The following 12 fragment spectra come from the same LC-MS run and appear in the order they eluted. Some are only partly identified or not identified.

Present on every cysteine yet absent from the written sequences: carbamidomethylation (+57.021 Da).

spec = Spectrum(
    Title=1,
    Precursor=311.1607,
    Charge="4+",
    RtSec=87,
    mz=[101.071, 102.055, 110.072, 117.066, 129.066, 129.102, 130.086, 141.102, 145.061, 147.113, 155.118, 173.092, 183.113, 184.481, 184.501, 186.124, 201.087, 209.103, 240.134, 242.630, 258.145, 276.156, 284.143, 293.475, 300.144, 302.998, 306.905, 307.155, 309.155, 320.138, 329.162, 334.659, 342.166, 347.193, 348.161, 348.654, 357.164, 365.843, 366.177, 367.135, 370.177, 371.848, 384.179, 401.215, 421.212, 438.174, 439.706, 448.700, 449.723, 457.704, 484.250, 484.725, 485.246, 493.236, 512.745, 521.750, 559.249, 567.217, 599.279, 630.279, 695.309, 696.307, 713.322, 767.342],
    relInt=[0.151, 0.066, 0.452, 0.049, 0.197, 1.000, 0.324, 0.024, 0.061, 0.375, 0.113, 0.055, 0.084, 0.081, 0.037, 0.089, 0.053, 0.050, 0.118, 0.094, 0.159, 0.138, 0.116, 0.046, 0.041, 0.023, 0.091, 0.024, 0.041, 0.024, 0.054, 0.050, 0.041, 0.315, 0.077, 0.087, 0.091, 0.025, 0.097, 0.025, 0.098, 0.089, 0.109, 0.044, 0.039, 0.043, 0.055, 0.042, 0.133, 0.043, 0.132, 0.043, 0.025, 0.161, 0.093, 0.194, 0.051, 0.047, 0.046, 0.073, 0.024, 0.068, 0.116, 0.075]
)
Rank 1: KAGSGKNDHAEK 99%
Monoisotopic mass: 1240.6160 Da; Share of listed intensity explained: 81%; Cleavages seen: 11 of 11; Source protein: Ran-specific GTPase-activating protein (RANBP1, P43487); Measured neutral mass: 1240.614 Da
Peak assignments: 101.071 (AG-CO internal); 102.055 (immonium E); 110.072 (immonium H); 117.066 (GS-CO internal); 129.066 (AG internal); 129.102 (y1-H2O); 130.086 (y1-NH3); 145.061 (GS internal); 147.113 (y1); 173.092 (AE-CO internal); 183.113 (b2-NH3); 186.124 (GK internal); 201.087 (AE internal); 209.103 (HA internal); 240.134 (b3-NH3); 242.630 (y4^2); 258.145 (y2-H2O); 276.156 (y2); 300.144 (y5^2); 306.905 (precursor-NH3^4); 307.155 (precursor-NH3^4 iso1); 329.162 (y9^3); 347.193 (y3); 348.161 (y6-H2O^2); 348.654 (y6-NH3^2); 357.164 (y6^2); 365.843 (b11^3); 367.135 (NDH internal); 371.848 (y11^3); 401.215 (b5); 421.212 (y7^2); 438.174 (NDHA internal); 439.706 (b9-NH3^2); 449.723 (y8^2); 484.250 (y4); 484.725 (y9-NH3^2); 493.236 (y9^2); 512.745 (y10-H2O^2); 521.750 (y10^2); 599.279 (y5); 695.309 (y6-H2O); 713.322 (y6)

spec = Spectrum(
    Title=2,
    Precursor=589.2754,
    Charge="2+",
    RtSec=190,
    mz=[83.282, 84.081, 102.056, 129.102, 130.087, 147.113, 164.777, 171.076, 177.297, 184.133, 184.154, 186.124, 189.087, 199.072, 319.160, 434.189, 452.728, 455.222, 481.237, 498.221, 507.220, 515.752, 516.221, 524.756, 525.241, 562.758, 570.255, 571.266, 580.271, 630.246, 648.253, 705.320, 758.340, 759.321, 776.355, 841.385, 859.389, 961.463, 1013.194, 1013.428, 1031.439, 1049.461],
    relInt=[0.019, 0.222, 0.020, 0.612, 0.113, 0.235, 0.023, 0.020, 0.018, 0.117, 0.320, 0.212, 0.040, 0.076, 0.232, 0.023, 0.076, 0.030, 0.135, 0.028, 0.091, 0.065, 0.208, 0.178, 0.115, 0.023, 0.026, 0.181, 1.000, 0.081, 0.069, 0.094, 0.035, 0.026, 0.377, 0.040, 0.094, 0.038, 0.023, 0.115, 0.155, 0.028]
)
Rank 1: ESGKADRDGDK 99%
Monoisotopic mass: 1176.5371 Da; Share of listed intensity explained: 81%; Cleavages seen: 8 of 10; Source protein: Cytoplasmic dynein 1 heavy chain 1 (DYNC1H1, Q14204); Measured neutral mass: 1176.536 Da
Peak assignments: 84.081 (immonium K-NH3); 102.056 (a1); 129.102 (y1-H2O); 130.087 (y1-NH3); 147.113 (y1); 186.124 (GK internal); 189.087 (a2); 199.072 (b2-H2O); 319.160 (y3); 434.189 (y4); 452.728 (y8^2); 455.222 (b5-H2O); 481.237 (y9^2); 507.220 (b10-H2O^2); 515.752 (y10-H2O^2); 516.221 (b10^2); 524.756 (y10^2); 570.255 (b6-H2O); 580.271 (precursor-H2O^2); 705.320 (y6); 758.340 (y7-H2O); 759.321 (y7-NH3); 776.355 (y7); 841.385 (b8-H2O); 859.389 (b8); 961.463 (y9); 1013.428 (b10-H2O); 1031.439 (b10)

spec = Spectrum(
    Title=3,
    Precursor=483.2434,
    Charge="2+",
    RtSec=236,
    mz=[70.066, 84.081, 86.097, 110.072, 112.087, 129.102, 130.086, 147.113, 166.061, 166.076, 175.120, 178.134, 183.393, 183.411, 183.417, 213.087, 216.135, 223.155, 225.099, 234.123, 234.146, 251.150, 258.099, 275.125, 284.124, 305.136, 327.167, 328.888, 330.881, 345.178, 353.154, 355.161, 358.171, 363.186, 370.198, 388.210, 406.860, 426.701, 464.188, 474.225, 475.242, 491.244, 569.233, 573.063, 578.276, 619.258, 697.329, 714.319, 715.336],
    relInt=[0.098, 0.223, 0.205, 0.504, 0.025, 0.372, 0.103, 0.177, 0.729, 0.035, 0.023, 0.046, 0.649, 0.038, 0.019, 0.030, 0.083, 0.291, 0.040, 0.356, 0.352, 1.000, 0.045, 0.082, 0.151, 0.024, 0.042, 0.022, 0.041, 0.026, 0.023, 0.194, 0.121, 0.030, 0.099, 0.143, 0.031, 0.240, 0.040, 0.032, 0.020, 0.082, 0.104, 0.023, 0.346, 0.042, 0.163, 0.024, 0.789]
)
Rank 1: IHHSQESK 99%
Monoisotopic mass: 964.4726 Da; Share of listed intensity explained: 66%; Cleavages seen: 7 of 7; Source protein: Retroelement silencing factor 1 (RESF1, Q9HCM1); Measured neutral mass: 964.472 Da
Peak assignments: 84.081 (immonium K-NH3); 86.097 (immonium L/I); 110.072 (immonium H); 129.102 (y1-H2O); 130.086 (y1-NH3); 147.113 (y1); 216.135 (y2-H2O); 223.155 (a2); 225.099 (HS internal); 234.146 (y2); 251.150 (b2); 275.125 (HH internal); 345.178 (y3-H2O); 353.154 (HSQ internal); 358.171 (y6^2); 363.186 (y3); 370.198 (b3-H2O); 388.210 (b3); 426.701 (y7^2); 474.225 (y4-NH3); 475.242 (b4); 491.244 (y4); 578.276 (y5); 697.329 (y6-H2O); 715.336 (y6)

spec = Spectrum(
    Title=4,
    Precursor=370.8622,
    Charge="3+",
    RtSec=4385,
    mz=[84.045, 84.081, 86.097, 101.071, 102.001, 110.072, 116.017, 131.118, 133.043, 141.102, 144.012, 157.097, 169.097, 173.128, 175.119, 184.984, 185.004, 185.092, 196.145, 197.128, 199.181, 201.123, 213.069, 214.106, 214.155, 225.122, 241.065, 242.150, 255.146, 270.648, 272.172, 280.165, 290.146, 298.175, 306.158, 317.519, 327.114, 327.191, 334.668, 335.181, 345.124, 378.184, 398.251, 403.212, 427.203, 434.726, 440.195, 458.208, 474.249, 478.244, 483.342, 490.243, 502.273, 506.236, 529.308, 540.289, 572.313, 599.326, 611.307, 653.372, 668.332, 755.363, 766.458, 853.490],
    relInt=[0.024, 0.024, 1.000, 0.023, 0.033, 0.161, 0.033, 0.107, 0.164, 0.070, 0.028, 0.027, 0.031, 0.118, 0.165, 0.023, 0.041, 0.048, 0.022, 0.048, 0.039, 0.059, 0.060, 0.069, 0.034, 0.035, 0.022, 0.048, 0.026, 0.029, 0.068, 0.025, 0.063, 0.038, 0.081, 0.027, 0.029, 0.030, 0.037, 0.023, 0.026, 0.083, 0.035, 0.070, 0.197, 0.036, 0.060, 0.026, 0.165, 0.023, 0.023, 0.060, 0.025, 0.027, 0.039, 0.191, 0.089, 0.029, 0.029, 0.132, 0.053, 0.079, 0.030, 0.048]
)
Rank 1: LQ(deam)LSGHAMPR 95%
Monoisotopic mass: 1109.5652 Da; Share of listed intensity explained: 50%; Cleavages seen: 8 of 9; Source protein: Stromal interaction molecule 1 (STIM1, Q13586); Measured neutral mass: 1109.565 Da
Peak assignments: 86.097 (immonium L/I); 110.072 (immonium H); 173.128 (LS-CO internal); 175.119 (y1); 201.123 (LS internal); 225.122 (b2-H2O); 255.146 (y2-NH3); 272.172 (y2); 306.158 (y5^2); 334.668 (y6^2); 378.184 (y7^2); 403.212 (y3); 434.726 (y8^2); 474.249 (y4); 490.243 (y9-H2O^2); 611.307 (y5); 668.332 (y6); 755.363 (y7)
Apparently also in the isolation window: CPSIILHDR/3 at m/z 370.86, with 290.146 (y2); 345.124 (b3); 427.203 (y3); 458.208 (b4); 540.289 (y4); 653.372 (y5); 766.458 (y6); 853.490 (y7)

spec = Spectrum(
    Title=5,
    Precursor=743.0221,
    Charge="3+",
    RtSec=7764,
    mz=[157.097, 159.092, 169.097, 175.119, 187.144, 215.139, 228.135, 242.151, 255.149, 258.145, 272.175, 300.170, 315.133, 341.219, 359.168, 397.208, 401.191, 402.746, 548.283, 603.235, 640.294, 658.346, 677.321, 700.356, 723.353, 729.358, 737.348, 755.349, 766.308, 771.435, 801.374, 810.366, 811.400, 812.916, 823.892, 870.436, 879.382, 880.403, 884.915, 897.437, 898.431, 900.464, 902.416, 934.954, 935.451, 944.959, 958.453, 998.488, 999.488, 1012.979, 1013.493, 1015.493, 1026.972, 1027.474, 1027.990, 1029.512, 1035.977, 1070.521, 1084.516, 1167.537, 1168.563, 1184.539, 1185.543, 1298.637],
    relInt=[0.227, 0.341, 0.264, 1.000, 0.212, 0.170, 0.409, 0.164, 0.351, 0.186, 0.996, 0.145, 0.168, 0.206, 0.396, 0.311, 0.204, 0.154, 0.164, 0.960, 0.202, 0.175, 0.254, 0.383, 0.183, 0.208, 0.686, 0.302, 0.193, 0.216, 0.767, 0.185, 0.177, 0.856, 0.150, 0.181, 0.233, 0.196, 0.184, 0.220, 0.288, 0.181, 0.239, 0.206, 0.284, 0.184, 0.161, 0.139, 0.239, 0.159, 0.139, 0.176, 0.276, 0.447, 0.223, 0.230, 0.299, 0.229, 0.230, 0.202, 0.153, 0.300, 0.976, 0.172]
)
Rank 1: RSDEDYLYREELAQFHR 99%
Monoisotopic mass: 2226.0454 Da; Share of listed intensity explained: 38%; Cleavages seen: 13 of 16; Source protein: NADPH--cytochrome P450 reductase (POR, P16435); Measured neutral mass: 2226.044 Da
Peak assignments: 175.119 (y1); 359.168 (b3); 603.235 (b5); 658.346 (y5); 737.348 (precursor-NH3^3); 766.308 (b6); 771.435 (y6); 812.916 (y12^2); 870.436 (y13^2); 879.382 (b7); 884.915 (b14^2); 900.464 (y7); 934.954 (y14^2); 935.451 (y14^2 iso1); 958.453 (b15^2); 1026.972 (b16^2); 1027.474 (y16-NH3^2); 1029.512 (y8); 1035.977 (y16^2); 1168.563 (y9-NH3)

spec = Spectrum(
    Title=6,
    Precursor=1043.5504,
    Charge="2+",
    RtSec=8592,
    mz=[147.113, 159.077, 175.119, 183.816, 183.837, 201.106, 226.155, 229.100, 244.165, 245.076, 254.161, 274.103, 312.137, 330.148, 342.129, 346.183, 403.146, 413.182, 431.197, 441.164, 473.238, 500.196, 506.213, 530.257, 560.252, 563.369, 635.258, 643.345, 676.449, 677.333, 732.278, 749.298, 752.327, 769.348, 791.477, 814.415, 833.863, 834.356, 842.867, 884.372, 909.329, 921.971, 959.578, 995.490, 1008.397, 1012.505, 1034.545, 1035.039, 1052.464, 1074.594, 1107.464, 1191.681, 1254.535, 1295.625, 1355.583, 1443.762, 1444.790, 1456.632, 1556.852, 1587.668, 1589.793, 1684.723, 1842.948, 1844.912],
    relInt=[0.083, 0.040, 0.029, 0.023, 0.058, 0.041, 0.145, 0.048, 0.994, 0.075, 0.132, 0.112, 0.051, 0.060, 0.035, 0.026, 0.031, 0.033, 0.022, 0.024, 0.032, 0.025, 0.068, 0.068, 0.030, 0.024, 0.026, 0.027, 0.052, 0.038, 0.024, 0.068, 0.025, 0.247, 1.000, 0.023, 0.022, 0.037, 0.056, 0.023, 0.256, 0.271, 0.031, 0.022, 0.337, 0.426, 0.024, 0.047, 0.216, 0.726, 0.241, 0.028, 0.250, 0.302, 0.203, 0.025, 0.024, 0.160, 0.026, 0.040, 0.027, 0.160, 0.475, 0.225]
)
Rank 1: PRPVILDPADPTGNLGGGDPK 99%
Monoisotopic mass: 2085.0855 Da; Share of listed intensity explained: 59%; Cleavages seen: 12 of 20; Source protein: 2'-5'-oligoadenylate synthase 1 (OAS1, P00973); Measured neutral mass: 2085.086 Da
Peak assignments: 147.113 (y1); 159.077 (TG internal); 226.155 (y2-H2O); 244.165 (y2); 254.161 (b2); 473.238 (y5); 530.257 (y6); 563.369 (b5); 643.345 (y7); 676.449 (b6); 791.477 (b7); 814.415 (y9); 921.971 (b19^2); 959.578 (b9); 995.490 (y11-NH3); 1012.505 (y11); 1034.545 (precursor-H2O^2); 1035.039 (precursor-NH3^2); 1074.594 (b10); 1295.625 (y14); 1443.762 (b14); 1556.852 (b15); 1842.948 (b19)

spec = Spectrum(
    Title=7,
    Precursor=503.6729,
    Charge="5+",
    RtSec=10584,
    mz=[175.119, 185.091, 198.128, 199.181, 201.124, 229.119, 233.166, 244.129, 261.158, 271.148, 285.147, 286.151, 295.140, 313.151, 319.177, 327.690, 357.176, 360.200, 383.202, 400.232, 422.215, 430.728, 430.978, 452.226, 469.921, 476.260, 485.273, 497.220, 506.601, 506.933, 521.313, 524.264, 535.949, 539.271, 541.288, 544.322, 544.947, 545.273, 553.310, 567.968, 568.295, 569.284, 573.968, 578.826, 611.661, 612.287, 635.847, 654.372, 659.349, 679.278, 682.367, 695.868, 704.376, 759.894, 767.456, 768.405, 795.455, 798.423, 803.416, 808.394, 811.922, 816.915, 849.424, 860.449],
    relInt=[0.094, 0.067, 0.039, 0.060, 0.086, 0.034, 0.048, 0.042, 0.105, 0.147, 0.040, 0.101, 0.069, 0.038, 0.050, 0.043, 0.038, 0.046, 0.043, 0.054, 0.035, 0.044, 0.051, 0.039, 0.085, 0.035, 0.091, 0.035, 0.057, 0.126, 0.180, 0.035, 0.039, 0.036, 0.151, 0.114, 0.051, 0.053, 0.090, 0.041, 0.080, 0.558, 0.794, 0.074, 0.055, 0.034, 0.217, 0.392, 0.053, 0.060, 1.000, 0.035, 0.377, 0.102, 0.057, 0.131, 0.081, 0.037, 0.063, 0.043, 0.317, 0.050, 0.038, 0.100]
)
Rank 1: REPWLLPSQHNDIIRDALGQR 99%
Monoisotopic mass: 2513.3251 Da; Share of listed intensity explained: 77%; Cleavages seen: 15 of 20; Source protein: Neutral alpha-glucosidase AB (GANAB, Q14697); Measured neutral mass: 2513.328 Da
Peak assignments: 175.119 (y1); 185.091 (PS internal); 201.124 (DI-CO internal); 229.119 (DI internal); 285.147 (b4^2); 286.151 (b2); 295.140 (PSQ-H2O internal); 313.151 (PSQ internal); 357.176 (DALG internal); 360.200 (y3); 383.202 (b3); 469.921 (y12^3); 521.313 (y9^2); 541.288 (a4); 544.322 (y5); 569.284 (b4); 573.968 (y15^3); 578.826 (y10^2); 611.661 (y16^3); 635.847 (y11^2); 654.372 (a5); 659.349 (y6); 679.278 (PSQHND internal); 682.367 (b5); 695.868 (y12-NH3^2); 704.376 (y12^2); 759.894 (y13-NH3^2); 767.456 (a6); 768.405 (y13^2); 795.455 (b6); 798.423 (y7-NH3); 803.416 (y14-NH3^2); 811.922 (y14^2); 860.449 (y15^2)

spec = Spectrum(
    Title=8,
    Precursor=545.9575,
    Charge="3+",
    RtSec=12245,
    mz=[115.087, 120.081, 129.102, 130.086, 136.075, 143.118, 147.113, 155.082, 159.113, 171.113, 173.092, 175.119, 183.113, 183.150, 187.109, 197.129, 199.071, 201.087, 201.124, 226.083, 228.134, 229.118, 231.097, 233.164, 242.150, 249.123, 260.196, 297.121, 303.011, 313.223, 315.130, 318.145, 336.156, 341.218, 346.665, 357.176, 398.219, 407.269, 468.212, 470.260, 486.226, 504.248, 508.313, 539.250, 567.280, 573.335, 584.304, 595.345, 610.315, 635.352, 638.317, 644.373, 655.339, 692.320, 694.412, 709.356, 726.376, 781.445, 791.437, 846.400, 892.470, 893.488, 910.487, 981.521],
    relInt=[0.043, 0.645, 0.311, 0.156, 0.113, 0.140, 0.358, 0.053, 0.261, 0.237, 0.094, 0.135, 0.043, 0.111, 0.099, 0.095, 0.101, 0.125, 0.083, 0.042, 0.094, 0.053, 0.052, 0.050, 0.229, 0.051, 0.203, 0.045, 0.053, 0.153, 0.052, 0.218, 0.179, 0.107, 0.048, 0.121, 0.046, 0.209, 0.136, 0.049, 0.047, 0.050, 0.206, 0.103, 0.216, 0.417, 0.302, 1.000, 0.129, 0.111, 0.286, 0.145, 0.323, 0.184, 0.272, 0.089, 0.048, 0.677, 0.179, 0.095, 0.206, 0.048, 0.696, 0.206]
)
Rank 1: LGAVENAAESVSTFLK 99%
Monoisotopic mass: 1634.8516 Da; Share of listed intensity explained: 77%; Cleavages seen: 14 of 15; Source protein: Probable ATP-dependent RNA helicase DDX60 (DDX60, Q8IY21); Measured neutral mass: 1634.851 Da
Peak assignments: 120.081 (immonium F); 129.102 (y1-H2O); 130.086 (y1-NH3); 143.118 (a2); 147.113 (y1); 159.113 (SV-CO internal); 171.113 (b2); 173.092 (AE-CO internal); 187.109 (SV internal); 201.087 (AE internal); 201.124 (VE-CO internal); 228.134 (GAV internal); 229.118 (VE internal); 242.150 (b3); 249.123 (TF internal); 260.196 (y2); 297.121 (ENA-H2O internal); 313.223 (a4); 315.130 (ENA internal); 318.145 (STF-H2O internal); 336.156 (STF internal); 341.218 (b4); 357.176 (GAVE internal); 407.269 (y3); 470.260 (b5); 508.313 (y4); 567.280 (b6-NH3); 584.304 (b6); 595.345 (y5); 638.317 (b7-NH3); 655.339 (b7); 694.412 (y6); 709.356 (b8-NH3); 726.376 (b8); 781.445 (y7); 892.470 (y8-H2O); 910.487 (y8); 981.521 (y9)

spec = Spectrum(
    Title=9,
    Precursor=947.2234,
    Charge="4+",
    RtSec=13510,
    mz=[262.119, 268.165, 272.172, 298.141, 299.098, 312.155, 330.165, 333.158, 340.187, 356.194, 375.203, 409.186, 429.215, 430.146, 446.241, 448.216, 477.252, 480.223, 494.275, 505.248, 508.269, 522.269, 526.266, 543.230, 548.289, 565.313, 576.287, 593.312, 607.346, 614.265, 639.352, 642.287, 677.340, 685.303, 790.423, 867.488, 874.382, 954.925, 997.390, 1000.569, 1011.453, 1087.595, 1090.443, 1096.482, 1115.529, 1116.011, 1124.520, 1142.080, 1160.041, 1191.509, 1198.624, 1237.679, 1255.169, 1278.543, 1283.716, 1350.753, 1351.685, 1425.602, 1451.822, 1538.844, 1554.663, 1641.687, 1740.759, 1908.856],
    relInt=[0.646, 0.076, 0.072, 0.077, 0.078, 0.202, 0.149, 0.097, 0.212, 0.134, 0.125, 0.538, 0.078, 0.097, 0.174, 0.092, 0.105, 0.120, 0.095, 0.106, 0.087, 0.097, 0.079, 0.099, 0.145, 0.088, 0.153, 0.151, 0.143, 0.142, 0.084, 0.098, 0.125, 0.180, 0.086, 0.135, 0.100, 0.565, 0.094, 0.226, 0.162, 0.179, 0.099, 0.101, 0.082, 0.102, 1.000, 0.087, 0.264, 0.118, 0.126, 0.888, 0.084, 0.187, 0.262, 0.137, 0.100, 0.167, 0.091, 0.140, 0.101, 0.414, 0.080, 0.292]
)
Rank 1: LSLISKFRFN(deam)FLAPELPAVSEFSTSETMGHSADR 80%; else LSLISKFRFNFLAPELPAVSEFSTSETMGHSADR isolated at M+1 5%
Source protein: Trifunctional enzyme subunit beta, mitochondrial (HADHB, P55084); Measured neutral mass: 3784.864 Da
Peak assignments for the first candidate: 268.165 (PAV internal); 298.141 (APE internal); 340.187 (PEL internal); 448.216 (y4); 607.346 (PELPAV internal); 642.287 (y6); 874.382 (y8); 954.925 (y18^2); 1011.453 (y19^2); 1090.443 (y10); 1115.529 (y21-H2O^2); 1116.011 (y21-NH3^2); 1124.520 (y21^2); 1160.041 (y22^2); 1191.509 (y11); 1278.543 (y12); 1425.602 (y13); 1538.844 (b13); 1554.663 (y14); 1641.687 (y15); 1740.759 (y16); 1908.856 (y18)

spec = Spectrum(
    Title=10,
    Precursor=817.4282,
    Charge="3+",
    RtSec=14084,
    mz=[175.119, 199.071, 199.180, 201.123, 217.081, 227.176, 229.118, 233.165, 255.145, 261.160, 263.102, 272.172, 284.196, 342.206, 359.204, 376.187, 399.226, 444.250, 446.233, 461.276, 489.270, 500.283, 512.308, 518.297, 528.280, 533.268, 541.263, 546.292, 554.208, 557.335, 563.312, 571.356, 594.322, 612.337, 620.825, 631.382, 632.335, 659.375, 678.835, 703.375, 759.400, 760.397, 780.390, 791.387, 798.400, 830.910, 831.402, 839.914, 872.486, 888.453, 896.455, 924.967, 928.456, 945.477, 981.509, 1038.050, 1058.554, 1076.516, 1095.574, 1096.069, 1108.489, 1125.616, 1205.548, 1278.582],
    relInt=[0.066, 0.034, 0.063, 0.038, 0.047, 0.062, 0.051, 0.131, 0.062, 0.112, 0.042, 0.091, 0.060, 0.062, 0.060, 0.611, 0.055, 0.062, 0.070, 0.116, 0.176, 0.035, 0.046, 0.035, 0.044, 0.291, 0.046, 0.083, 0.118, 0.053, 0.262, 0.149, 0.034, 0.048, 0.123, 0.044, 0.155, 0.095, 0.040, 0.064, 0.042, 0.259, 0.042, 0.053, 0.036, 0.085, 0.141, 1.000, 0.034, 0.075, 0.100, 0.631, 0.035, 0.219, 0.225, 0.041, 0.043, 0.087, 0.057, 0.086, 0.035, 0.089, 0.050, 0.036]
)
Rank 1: IFDLIGLPPEDDWPRDVSLPR 99%
Monoisotopic mass: 2449.2642 Da; Share of listed intensity explained: 69%; Cleavages seen: 12 of 20; Source protein: Cyclin-dependent kinase 4 (CDK4, P11802); Measured neutral mass: 2449.263 Da
Peak assignments: 175.119 (y1); 199.180 (LI-CO internal); 201.123 (SL internal); 227.176 (LI internal); 229.118 (DL internal); 233.165 (a2); 255.145 (y2-NH3); 261.160 (b2); 263.102 (FD internal); 272.172 (y2); 284.196 (LIG internal); 376.187 (b3); 399.226 (DLIG internal); 461.276 (a4); 489.270 (b4); 554.208 (PPEDD internal); 563.312 (y9^2); 571.356 (y5); 620.825 (y10^2); 631.382 (a6); 659.375 (b6); 791.387 (y13^2); 830.910 (y14-H2O^2); 831.402 (y14-NH3^2); 839.914 (y14^2); 896.455 (y15^2); 924.967 (y16^2); 981.509 (y17^2); 1038.050 (y18^2); 1095.574 (y19^2); 1096.069 (y19^2 iso1); 1125.616 (y9)

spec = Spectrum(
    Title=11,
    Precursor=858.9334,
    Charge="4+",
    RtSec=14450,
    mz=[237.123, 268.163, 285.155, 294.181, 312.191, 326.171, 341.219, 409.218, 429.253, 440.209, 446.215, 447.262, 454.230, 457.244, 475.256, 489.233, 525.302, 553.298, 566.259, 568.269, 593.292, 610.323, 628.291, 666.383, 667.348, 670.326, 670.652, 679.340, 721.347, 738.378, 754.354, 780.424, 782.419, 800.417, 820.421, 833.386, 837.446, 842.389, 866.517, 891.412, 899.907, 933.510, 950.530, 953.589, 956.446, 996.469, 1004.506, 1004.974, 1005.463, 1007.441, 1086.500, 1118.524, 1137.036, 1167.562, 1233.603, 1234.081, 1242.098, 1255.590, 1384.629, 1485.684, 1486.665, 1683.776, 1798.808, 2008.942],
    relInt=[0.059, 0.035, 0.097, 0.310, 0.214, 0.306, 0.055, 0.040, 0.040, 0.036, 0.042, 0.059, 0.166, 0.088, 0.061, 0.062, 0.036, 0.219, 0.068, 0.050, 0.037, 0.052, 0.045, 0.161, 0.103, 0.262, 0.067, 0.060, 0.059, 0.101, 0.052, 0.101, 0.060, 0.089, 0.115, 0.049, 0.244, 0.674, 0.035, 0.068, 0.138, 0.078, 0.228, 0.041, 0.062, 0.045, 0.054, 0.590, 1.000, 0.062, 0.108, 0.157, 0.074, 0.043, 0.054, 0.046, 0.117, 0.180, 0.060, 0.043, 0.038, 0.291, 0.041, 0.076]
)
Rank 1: GLNPDLQVIPLTYPLDPTTEHIYGDNFFSR 99%
Monoisotopic mass: 3431.7038 Da; Share of listed intensity explained: 71%; Cleavages seen: 18 of 29; Source protein: Ubiquitin-like modifier-activating enzyme 7 (UBA7, P41226); Measured neutral mass: 3431.704 Da
Peak assignments: 285.155 (b3); 294.181 (PLT-H2O internal); 312.191 (PLT internal); 326.171 (PDL internal); 341.219 (LQV internal); 409.218 (y3); 454.230 (PDLQ internal); 475.256 (PLTY internal); 489.233 (YPLD internal); 553.298 (PDLQV internal); 566.259 (PTTEH internal); 593.292 (b6-NH3); 610.323 (b6); 628.291 (y10^2); 666.383 (PDLQVI internal); 670.326 (y5); 679.340 (PTTEHI internal); 721.347 (b7-NH3); 738.378 (b7); 820.421 (b8-NH3); 833.386 (y14-H2O^2); 837.446 (b8); 842.389 (y7); 899.907 (y15^2); 933.510 (b9-NH3); 950.530 (b9); 956.446 (y16^2); 996.469 (y17-NH3^2); 1004.974 (y17^2); 1086.500 (y18^2); 1118.524 (y9); 1137.036 (y19^2); 1242.098 (y21^2); 1255.590 (y10); 1384.629 (y11); 1485.684 (y12); 1683.776 (y14); 1798.808 (y15); 2008.942 (y17)

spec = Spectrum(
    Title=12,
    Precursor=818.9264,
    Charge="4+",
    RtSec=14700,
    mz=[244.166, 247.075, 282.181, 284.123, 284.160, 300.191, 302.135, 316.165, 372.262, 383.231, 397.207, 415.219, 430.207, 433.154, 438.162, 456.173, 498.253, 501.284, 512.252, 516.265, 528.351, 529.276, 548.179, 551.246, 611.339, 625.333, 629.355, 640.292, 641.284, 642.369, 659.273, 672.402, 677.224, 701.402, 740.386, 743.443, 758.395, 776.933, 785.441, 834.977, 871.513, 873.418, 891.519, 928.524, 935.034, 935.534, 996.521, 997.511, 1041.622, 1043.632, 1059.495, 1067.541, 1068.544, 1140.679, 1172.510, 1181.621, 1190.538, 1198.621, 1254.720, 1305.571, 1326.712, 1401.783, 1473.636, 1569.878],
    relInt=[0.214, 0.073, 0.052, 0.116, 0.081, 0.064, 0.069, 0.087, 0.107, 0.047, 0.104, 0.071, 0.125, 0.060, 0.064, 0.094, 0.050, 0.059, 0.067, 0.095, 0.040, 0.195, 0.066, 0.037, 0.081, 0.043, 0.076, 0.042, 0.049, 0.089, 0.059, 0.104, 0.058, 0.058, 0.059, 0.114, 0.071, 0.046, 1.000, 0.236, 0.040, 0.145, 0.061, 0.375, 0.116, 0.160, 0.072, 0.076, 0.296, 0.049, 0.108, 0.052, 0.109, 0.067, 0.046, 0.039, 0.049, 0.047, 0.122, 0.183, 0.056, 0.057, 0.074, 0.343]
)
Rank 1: LTSVDLEDWMDVSLVPAFNVLGQAGSGVKPK 99%
Monoisotopic mass: 3271.6799 Da; Share of listed intensity explained: 80%; Cleavages seen: 22 of 30; Source protein: 2'-5'-oligoadenylate synthase 3 (OAS3, Q9Y6K5); Measured neutral mass: 3271.676 Da
Peak assignments: 244.166 (y2); 247.075 (MD internal); 282.181 (VSL-H2O internal); 284.123 (SVD-H2O internal); 284.160 (b3-H2O); 300.191 (VSL internal); 302.135 (SVD internal); 316.165 (PAF internal); 372.262 (y3); 383.231 (b4-H2O); 415.219 (SVDL internal); 430.207 (PAFN internal); 433.154 (DWM internal); 498.253 (b5-H2O); 516.265 (b5); 528.351 (y5); 529.276 (PAFNV internal); 548.179 (DWMD internal); 611.339 (b6-H2O); 629.355 (b6); 672.402 (y7); 701.402 (y14^2); 740.386 (b7-H2O); 743.443 (y8); 758.395 (b7); 776.933 (y16-NH3^2); 785.441 (y16^2); 834.977 (y17^2); 871.513 (y9); 873.418 (b8); 891.519 (y18^2); 928.524 (y10); 935.034 (y19^2); 935.534 (y19^2 iso1); 1041.622 (y11); 1059.495 (b9); 1140.679 (y12); 1190.538 (b10); 1254.720 (y13); 1305.571 (b11); 1401.783 (y14); 1569.878 (y16)

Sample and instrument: Sample organism: Homo sapiens. Recorded for this sample: material: high-grade serous ovarian tumour tissue; clinical group: high-grade serous ovarian cancer. Digestion: trypsin. The experiment used HCD for fragmentation.